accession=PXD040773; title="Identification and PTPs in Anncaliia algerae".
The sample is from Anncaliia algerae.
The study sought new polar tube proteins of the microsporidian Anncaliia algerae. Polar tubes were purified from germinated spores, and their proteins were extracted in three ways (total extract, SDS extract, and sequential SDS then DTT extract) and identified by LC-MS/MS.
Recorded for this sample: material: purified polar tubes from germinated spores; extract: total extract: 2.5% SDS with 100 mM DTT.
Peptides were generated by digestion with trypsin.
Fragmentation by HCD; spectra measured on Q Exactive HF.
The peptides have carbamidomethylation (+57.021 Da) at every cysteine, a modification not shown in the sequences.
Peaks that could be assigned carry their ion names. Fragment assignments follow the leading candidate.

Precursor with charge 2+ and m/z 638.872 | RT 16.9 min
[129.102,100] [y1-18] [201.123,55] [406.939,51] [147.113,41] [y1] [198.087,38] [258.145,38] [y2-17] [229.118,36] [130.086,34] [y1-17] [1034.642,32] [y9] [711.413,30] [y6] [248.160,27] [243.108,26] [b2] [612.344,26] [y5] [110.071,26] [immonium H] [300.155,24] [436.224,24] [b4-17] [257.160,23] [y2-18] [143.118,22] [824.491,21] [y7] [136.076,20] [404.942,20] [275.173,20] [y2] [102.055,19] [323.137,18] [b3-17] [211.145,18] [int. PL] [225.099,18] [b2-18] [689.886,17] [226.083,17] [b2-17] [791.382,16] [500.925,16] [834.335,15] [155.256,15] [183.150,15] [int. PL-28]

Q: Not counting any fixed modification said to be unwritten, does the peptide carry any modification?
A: No reportable modification.

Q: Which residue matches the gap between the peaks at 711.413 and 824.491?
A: The step is 113.078; leucine or isoleucine (L/I) has residue mass 113.084 and matches it.

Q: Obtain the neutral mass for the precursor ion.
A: From (m/z − 1.00728) × 2 we get 1275.729 Da.

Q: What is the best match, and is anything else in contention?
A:
* QNPLLVSHIQK [firm, 99%]

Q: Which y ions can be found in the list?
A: y1, y2, y5, y6, y7 and y9.

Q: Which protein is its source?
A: 40S ribosomal protein S3 (H312_02565, A0A059EYZ1), residues 4 to 14.

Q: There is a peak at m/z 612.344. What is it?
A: What appears at m/z 612.344 is y5, namely the last 5 residues (SHIQK), charge 1+.